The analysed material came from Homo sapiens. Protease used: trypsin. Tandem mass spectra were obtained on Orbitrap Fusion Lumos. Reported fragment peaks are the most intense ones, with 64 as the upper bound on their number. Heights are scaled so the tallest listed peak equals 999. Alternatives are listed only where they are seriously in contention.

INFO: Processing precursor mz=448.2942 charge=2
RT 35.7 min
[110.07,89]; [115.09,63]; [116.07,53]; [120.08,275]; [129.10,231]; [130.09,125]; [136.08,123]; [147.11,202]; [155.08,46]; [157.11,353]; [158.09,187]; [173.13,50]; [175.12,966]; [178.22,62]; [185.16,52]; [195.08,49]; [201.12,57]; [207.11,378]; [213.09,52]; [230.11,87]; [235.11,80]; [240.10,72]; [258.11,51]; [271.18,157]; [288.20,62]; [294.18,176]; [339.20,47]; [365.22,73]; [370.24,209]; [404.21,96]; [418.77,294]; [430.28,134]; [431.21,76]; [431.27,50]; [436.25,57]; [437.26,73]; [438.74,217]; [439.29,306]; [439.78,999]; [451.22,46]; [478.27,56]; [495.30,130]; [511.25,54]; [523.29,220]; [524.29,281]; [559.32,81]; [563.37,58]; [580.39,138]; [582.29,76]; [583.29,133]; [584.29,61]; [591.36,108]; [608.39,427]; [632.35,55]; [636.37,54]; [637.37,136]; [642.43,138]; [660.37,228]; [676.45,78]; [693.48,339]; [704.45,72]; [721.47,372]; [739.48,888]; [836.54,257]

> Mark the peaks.
  439.78 precursor-17(2+)
  175.12 y1
  739.48 y7
  608.39 b6
  721.47 b7
  157.11 y1-18
  693.48 a7
  439.29 precursor-18(2+)
  370.24 y7(2+)
  158.09 y1-17
  271.18 y2-17
  580.39 a6
  642.43 y6
  495.30 b5
  591.36 b6-17
  704.45 b7-17
  288.20 y2
  478.27 b5-17
  339.20 PGAL internal
  155.08 PG internal

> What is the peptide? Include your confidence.
RPGALLLR
Chance of being right: 99%
Also possible: nothing close
Another precursor seems to contribute: QEISAAFK, charge 2, m/z 447.24; its peaks: y1 147.11, b2 258.11, y2 294.18, y3 365.22, y4 436.25, y5 523.29, y6 636.37